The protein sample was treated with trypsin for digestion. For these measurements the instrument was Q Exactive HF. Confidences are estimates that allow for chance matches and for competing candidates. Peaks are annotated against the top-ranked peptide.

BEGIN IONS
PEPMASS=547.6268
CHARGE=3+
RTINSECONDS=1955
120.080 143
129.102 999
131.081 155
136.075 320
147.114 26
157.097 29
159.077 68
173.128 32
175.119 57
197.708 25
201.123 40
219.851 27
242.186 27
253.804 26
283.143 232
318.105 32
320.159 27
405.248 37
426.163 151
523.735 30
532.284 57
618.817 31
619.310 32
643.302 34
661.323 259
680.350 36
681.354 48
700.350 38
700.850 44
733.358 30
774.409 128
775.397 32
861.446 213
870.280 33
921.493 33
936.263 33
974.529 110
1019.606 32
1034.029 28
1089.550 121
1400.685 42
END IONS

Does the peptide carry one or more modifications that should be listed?
No.

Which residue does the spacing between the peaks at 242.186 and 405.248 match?
The step is 163.062; tyrosine (Y) has residue mass 163.063 and matches it.

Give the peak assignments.
120.080 = F immonium; 129.102 = y1-H2O; 136.075 = Y immonium; 147.114 = y1; 242.186 = b2; 405.248 = b3; 426.163 = internal YFD; 532.284 = y4; 618.817 = y10²⁺; 661.323 = y5; 681.354 = b11-H2O²⁺; 700.350 = y11²⁺; 700.850 = y11²⁺ iso1; 774.409 = y6; 861.446 = y7; 974.529 = y8; 1089.550 = y9

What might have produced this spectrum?
IKYFDLSIENRDK (prob. 99%)